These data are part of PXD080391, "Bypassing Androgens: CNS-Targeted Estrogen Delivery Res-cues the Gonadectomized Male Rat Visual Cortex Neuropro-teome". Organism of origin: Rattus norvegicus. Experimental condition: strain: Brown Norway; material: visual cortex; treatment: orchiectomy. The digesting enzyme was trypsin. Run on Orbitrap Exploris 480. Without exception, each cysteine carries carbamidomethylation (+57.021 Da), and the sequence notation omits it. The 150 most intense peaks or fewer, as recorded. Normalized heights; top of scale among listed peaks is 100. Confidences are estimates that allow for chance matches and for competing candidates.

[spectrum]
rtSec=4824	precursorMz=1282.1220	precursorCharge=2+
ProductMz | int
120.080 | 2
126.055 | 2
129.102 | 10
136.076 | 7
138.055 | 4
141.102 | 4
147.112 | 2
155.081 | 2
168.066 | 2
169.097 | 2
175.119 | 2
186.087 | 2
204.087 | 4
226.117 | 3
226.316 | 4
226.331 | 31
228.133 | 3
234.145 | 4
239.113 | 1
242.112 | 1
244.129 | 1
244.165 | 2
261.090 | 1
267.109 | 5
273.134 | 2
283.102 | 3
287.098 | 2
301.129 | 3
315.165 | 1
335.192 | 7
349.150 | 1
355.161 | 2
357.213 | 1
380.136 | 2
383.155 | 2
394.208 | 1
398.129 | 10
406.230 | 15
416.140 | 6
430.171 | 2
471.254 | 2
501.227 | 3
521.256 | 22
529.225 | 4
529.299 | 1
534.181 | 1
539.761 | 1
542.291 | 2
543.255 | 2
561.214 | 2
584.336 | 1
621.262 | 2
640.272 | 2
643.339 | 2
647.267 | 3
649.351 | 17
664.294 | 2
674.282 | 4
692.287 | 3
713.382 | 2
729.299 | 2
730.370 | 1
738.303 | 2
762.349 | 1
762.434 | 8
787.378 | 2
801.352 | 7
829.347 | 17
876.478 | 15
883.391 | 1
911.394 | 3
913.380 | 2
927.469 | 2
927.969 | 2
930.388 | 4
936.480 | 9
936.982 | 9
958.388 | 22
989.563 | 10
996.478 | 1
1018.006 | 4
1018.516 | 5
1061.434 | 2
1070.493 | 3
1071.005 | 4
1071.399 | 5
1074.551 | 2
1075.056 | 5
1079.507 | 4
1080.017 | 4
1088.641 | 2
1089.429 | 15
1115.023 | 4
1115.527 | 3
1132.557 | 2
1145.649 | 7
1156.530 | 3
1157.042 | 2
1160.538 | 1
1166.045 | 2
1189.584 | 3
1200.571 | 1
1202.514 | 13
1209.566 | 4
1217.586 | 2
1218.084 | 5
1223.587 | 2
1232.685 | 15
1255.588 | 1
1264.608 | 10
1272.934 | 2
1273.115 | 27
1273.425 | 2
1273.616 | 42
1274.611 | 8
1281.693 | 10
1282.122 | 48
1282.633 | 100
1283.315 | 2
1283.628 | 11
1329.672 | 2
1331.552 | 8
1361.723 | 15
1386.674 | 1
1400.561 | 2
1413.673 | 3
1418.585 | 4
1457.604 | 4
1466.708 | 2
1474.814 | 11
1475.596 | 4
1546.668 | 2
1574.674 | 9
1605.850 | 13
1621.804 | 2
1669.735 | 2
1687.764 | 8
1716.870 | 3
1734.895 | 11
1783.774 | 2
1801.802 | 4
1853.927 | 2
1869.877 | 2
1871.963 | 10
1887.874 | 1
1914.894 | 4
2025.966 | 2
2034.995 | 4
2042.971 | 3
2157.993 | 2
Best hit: EGNDLYHEMIESGVINLKDATSK, 99%
Mods: none; Chemical formula: C109H175N29O40S; Intensity explained: 78%; Observed mass: 2562.229 Da; Residues whose order the peaks leave open: G2-D4
Peak identities: y1-H2O = 129.102; Y immonium = 136.076; y1 = 147.112; internal IN = 228.133; y2 = 234.145; internal HE-CO = 239.113; internal KD = 244.129; internal EM = 261.090; internal HE = 267.109; internal YH-CO = 273.134; b3-H2O = 283.102; internal GND = 287.098; internal YH = 301.129; internal KDA = 315.165; y3 = 335.192; internal LKD = 357.213; b4-H2O = 398.129; y4 = 406.230; b4 = 416.140; internal YHE = 430.171; internal NLKD = 471.254; a5 = 501.227; y5 = 521.256; b5 = 529.225; internal LYHE = 543.255; internal YHEM = 561.214; y6 = 649.351; a6 = 664.294; b6-H2O = 674.282; b6 = 692.287; b13-H2O^2 = 729.299; b13^2 = 738.303; y7 = 762.434; a7 = 801.352; b7 = 829.347; y8 = 876.478; y17-H2O^2 = 927.469; y17-H2O^2 iso1 = 927.969; a8 = 930.388; y17^2 = 936.480; y17^2 iso1 = 936.982; b8 = 958.388; y9 = 989.563; y18^2 = 1018.006; y18^2 iso1 = 1018.516; a9 = 1061.434; b19-H2O^2 = 1070.493; b19-NH3^2 = 1071.005; y19^2 = 1074.551; b19^2 = 1079.507; b19^2 iso1 = 1080.017; y10 = 1088.641; b9 = 1089.429; b20^2 = 1115.023; b20^2 iso1 = 1115.527; y11 = 1145.649; b10 = 1202.514; y22^2 = 1217.586; y22^2 iso1 = 1218.084; y12 = 1232.685; precursor-H2O^2 = 1273.115; precursor-H2O^2 iso1 = 1273.616; precursor^2 = 1282.122; precursor^2 iso1 = 1282.633; b11 = 1331.552; y13 = 1361.723; b12 = 1418.585; b13-H2O = 1457.604; y14 = 1474.814; b13 = 1475.596; b14 = 1574.674; y15 = 1605.850; b15-H2O = 1669.735; b15 = 1687.764; y16-H2O = 1716.870; y16 = 1734.895; b16-H2O = 1783.774; b16 = 1801.802; y17-H2O = 1853.927; y17 = 1871.963; b17 = 1914.894; b18-NH3 = 2025.966; y18 = 2034.995; b18 = 2042.971; b19 = 2157.993